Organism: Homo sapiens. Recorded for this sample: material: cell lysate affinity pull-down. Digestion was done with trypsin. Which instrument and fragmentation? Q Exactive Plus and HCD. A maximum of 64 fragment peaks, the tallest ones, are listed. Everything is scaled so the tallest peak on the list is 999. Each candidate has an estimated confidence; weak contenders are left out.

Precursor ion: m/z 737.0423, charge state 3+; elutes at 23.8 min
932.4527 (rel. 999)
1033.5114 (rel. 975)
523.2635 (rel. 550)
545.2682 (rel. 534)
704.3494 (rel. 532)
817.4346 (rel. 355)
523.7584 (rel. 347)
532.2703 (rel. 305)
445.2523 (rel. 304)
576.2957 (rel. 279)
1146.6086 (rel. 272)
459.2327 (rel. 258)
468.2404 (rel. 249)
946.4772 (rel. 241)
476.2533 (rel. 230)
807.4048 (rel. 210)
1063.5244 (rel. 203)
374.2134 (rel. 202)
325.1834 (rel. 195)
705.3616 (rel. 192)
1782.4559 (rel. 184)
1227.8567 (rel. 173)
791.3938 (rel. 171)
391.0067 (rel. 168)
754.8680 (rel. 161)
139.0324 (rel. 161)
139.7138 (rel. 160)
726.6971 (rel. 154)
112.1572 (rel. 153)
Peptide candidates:
1) QTIAHQQQQLTN[+0.9840]LQMAAQR - 99%
Elemental formula: C91H153N31O31S
Precursor error: -0.8 ppm
Bonds covered: 10 of 18
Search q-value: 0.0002
Protein's organism: Homo sapiens
Precursor neutral mass: 2208.105 Da
Stretches of unproven order: Q1-Q7, A17-R19
Fragment assignments:
b3-H2O	325.1834
y3	374.2134
y4	445.2523
b8-H2O++	459.2327
b8++	468.2404
b9-H2O++	523.2635
b9-NH3++	523.7584
b9++	532.2703
y5	576.2957
y6	704.3494
b7	807.4048
y7	817.4346
y8	932.4527
y9	1033.5114
b9	1063.5244
y10	1146.6086